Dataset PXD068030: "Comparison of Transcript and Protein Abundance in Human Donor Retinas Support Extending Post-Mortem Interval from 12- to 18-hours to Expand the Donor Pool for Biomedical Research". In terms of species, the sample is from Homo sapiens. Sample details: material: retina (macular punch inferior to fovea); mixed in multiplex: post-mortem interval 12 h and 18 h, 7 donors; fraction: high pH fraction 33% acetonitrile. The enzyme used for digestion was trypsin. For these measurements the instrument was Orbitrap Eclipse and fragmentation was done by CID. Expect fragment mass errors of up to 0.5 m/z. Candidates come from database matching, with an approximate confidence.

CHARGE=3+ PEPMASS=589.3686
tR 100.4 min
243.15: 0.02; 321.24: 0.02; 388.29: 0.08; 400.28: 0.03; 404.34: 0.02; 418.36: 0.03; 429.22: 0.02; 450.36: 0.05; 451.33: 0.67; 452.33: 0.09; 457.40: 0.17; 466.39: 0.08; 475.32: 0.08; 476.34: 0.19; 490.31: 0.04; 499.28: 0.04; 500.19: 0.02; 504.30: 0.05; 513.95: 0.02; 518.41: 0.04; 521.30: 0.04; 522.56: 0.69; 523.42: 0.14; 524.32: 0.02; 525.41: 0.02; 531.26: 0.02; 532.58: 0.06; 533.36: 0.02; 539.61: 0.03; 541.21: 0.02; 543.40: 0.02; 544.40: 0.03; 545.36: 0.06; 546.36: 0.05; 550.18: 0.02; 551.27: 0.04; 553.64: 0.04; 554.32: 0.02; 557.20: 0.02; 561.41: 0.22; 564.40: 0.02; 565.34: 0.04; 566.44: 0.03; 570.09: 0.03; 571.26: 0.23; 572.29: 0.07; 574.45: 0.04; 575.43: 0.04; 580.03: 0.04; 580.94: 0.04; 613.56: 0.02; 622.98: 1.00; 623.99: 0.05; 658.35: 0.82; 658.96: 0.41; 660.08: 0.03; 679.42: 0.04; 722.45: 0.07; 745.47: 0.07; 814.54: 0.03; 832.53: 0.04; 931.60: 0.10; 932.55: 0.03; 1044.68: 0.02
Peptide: [TMTpro]-VN[Deamidated]LLSVLEAAK[TMTpro] [moderate, 65%] or [TMTpro]-VLREEISLAK[TMTpro] [very weak, 10%]
Another sequence also explains some of the peaks.
Fragment ions (top candidate): b9(2+) = 622.98, b10(2+) = 658.35, y2 or b7(2+) = 522.56, y1 = 451.33, b6-H2O(2+) = 457.40, b6 = 931.60, y1 iso1 = 452.33, b6(2+) = 466.39, y4 = 722.45, b4 = 745.47, y3-H2O = 575.43, b5 = 832.53, y5(2+) = 418.36, b6 iso1 = 932.55, b5-H2O = 814.54, b1 = 404.34, b7 = 1044.68